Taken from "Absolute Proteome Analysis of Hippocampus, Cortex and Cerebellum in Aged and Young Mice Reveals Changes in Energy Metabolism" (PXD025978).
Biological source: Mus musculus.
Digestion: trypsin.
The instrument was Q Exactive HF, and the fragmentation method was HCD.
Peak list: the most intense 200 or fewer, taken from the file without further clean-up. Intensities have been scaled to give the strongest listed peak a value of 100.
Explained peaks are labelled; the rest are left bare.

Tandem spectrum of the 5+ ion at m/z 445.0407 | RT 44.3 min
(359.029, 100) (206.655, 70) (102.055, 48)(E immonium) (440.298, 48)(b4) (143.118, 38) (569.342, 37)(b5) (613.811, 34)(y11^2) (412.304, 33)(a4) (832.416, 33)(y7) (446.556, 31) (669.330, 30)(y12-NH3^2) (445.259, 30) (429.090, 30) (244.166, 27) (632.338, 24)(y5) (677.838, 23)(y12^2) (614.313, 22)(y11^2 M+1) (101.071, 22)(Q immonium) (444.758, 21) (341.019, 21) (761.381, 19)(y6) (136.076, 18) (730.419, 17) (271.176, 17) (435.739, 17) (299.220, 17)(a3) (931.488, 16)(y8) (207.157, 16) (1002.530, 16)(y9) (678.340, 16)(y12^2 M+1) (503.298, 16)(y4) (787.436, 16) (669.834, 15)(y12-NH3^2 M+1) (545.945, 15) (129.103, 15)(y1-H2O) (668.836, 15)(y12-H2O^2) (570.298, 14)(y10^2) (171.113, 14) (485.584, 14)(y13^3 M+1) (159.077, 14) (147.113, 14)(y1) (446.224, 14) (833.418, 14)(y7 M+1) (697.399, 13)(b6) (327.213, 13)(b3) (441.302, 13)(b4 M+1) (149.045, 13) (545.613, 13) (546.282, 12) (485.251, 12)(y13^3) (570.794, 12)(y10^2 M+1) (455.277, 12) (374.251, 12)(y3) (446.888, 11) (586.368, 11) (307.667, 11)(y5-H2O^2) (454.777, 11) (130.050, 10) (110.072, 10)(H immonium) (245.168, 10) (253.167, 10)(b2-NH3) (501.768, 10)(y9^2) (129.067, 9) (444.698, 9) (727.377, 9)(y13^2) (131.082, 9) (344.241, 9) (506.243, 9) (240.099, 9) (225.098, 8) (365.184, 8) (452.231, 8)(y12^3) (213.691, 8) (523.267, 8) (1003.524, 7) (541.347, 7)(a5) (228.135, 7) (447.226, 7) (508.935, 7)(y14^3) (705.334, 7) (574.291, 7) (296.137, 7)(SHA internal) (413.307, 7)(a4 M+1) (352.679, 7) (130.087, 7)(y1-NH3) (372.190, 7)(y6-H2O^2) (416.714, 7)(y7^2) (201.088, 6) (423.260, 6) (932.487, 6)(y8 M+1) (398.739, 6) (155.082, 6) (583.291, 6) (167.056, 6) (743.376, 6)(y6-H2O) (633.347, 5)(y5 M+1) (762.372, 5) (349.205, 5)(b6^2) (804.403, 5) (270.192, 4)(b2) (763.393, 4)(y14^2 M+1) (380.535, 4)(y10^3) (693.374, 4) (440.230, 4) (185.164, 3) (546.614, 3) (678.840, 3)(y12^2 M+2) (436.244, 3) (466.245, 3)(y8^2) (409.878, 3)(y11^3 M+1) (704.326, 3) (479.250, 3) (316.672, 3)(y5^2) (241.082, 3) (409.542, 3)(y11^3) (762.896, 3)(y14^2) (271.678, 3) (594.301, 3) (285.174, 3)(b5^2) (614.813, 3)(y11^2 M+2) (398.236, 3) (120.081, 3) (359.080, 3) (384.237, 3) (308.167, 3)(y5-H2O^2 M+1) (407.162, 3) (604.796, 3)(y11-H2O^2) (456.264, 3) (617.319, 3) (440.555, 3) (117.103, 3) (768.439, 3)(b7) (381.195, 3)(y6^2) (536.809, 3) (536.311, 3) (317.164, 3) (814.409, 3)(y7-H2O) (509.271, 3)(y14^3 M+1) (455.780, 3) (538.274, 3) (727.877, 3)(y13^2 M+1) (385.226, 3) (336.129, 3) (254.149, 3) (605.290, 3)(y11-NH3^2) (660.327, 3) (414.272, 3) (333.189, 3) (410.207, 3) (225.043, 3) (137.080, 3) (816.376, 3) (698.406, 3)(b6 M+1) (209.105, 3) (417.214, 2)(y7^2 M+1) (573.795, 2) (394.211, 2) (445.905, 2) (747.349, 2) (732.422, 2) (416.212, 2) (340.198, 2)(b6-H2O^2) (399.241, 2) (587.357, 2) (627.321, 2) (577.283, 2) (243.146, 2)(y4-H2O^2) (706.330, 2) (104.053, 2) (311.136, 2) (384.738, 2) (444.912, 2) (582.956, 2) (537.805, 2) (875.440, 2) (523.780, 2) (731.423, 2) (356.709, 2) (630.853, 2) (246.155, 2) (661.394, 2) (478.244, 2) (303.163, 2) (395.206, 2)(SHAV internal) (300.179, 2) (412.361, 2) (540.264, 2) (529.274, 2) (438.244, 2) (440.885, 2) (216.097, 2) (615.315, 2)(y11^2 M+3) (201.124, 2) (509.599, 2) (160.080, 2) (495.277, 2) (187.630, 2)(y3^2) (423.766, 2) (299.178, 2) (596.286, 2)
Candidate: LRGIEQAVQSHAVAEEEARK (very strong, 99%)
Modified residues: none; Explained intensity: 46%; Backbone bonds with an ion: 17 of 19; From protein: MICOS complex subunit Mic60 (Immt, Q8CAQ8); Precursor neutral mass: 2220.167 Da; Order not fixed by the main ion series: L1-R2, A18-R19